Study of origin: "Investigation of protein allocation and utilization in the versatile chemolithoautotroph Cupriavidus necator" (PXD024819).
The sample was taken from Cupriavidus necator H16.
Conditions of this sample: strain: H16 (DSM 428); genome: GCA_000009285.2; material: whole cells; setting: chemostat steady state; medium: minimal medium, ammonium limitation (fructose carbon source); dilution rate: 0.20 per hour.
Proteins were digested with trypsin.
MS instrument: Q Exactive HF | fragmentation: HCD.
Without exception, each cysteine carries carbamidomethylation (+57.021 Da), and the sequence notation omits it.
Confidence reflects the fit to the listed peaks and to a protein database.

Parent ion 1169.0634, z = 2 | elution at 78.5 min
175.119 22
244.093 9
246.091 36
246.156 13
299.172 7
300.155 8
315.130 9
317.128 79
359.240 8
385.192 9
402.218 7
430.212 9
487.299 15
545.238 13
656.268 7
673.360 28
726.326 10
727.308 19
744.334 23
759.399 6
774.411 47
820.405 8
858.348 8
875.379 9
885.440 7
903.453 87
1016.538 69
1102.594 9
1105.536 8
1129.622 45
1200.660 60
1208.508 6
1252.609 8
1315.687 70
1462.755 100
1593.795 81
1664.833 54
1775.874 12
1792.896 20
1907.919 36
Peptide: MNALDQAMFDALIETGEQLAR (99%)
Modifications: none | Elemental formula: C99H161N27O34S2 | Precursor mass error: -0.8 ppm | Matched intensity: 96% | Backbone bonds with an ion: 18 of 20 | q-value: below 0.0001 | Protein: Enoyl-CoA hydratase (H16_A3594, Q0K5R9) | Position in protein: 28-48 | Protein's organism: Cupriavidus necator | Precursor neutral mass: 2336.112 Da | Order not fixed by the main ion series: M1-N2, G16-E17
Marked peaks:
175.119 22 y1
244.093 9 int DQ
246.091 36 b2
246.156 13 y2
299.172 7 int NAL
300.155 8 int ALD
315.130 9 int DQA
317.128 79 b3
359.240 8 y3
385.192 9 ?
402.218 7 a4
430.212 9 b4
487.299 15 y4
545.238 13 b5
656.268 7 b6-NH3
673.360 28 y6
726.326 10 b7-H2O
727.308 19 b7-NH3
744.334 23 b7
759.399 6 ?
774.411 47 y7
820.405 8 ?
858.348 8 b8-NH3
875.379 9 b8
885.440 7 y8-H2O
903.453 87 y8
1016.538 69 y9
1102.594 9 ?
1105.536 8 ?
1129.622 45 y10
1200.660 60 y11
1208.508 6 b11
1252.609 8 ?
1315.687 70 y12
1462.755 100 y13
1593.795 81 y14
1664.833 54 y15
1775.874 12 y16-NH3
1792.896 20 y16
1907.919 36 y17